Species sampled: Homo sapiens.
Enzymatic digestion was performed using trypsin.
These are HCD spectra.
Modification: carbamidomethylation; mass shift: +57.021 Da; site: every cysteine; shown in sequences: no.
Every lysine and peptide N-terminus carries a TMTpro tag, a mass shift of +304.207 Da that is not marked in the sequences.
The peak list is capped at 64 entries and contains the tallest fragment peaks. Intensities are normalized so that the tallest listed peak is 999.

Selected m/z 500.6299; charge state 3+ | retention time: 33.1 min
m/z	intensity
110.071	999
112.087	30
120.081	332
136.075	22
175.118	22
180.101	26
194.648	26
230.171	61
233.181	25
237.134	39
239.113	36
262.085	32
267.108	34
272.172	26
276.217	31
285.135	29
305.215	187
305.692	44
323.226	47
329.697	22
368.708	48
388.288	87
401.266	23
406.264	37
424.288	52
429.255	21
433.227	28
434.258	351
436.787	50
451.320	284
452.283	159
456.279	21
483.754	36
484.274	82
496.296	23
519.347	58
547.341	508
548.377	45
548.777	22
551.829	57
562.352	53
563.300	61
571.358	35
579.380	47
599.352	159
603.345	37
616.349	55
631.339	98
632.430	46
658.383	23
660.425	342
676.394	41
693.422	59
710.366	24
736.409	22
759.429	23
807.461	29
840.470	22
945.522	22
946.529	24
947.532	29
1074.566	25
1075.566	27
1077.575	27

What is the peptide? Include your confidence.
1) ELLM[Oxidation]NQK: 0.99

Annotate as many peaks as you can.
ion	m/z
tag ion	305.215
a1+	406.264
b1+	434.258
y1+	451.320
a2+	519.347
b2+	547.341
y2-NH3+	562.352
y2+	579.380
a3+	632.430
b3+	660.425
y3-NH3+	676.394
y3+	693.422
b4+	807.461

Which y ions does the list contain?
y1, y2 and y3.

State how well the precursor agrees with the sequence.
m/z calculated: 500.6298. Resulting error: +0.3 ppm.